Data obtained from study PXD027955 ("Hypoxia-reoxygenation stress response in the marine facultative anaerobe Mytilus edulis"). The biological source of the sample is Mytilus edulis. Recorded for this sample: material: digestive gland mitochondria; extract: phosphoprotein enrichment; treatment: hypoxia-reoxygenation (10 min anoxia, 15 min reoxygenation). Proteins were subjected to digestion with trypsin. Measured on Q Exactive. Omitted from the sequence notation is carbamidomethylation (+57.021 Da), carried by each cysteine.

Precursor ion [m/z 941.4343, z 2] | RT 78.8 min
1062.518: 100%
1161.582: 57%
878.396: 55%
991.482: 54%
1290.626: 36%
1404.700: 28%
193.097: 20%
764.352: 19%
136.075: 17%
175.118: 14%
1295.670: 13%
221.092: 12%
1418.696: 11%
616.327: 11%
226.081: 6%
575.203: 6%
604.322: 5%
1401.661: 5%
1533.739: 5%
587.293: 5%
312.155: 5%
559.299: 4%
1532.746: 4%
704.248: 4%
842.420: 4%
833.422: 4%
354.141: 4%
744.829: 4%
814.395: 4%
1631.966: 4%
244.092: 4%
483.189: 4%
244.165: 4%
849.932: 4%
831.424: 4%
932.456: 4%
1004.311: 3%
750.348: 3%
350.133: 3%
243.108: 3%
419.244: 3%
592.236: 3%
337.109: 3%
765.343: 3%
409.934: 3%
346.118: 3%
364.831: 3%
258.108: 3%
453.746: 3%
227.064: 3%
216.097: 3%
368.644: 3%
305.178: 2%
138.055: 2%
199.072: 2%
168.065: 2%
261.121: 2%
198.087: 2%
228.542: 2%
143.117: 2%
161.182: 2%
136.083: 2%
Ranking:
- GYENQEVALNCGQMLR, firm
Modified residues: only the fixed ones; Explained intensity: 74%; Cleavages seen: 12 of 15; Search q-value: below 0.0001; Observed mass: 1880.854 Da; Order not fixed by the main ion series: G1-Y2, G12-Q13, M14-L15
Interpreted peaks:
Y immonium	136.075
y1	175.118
a2	193.097
internal-EN-CO	216.097
b2	221.092
internal-EN-H2O	226.081
internal-NQ	243.108
internal-EN	244.092
internal-QE	258.108
internal-CGQ	346.118
b3	350.133
y3	419.244
b5-NH3	575.203
y5-NH3	587.293
b5	592.236
y5	604.322
b6-NH3	704.248
y6	764.352
y7	878.396
y8	991.482
y9	1062.518
y10	1161.582
y11	1290.626
y12-NH3	1401.661
y12	1418.696